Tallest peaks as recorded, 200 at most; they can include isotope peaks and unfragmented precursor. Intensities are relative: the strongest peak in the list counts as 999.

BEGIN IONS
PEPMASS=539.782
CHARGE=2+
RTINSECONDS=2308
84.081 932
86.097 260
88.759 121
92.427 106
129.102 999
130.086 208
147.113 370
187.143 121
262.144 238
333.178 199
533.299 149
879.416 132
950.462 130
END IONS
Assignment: KASMQSIADK
Confidence in the match: fairly high, 85%
Next best: KAAM[Oxidation]QSIADK - very low, 15%
Elemental formula: C44H79N13O16S
Calculated mass: 1077.5488 Da
Explained intensity: 91%
Backbone bonds with an ion: 6 of 9
Order taken from the database: S3-Q5, S6-I7
Annotation for the leading candidate:
84.081: immonium K-NH3
86.097: immonium L/I
129.102: y1-H2O
130.086: y1-NH3
147.113: y1
262.144: y2
333.178: y3
533.299: y5
879.416: y8
950.462: y9

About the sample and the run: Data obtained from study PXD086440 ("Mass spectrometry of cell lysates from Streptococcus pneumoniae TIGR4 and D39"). The study's record names Streptococcus pneumoniae TIGR4 and Streptococcus pneumoniae D39. Cleavage enzyme: trypsin. The peptides were measured on Q Exactive HF.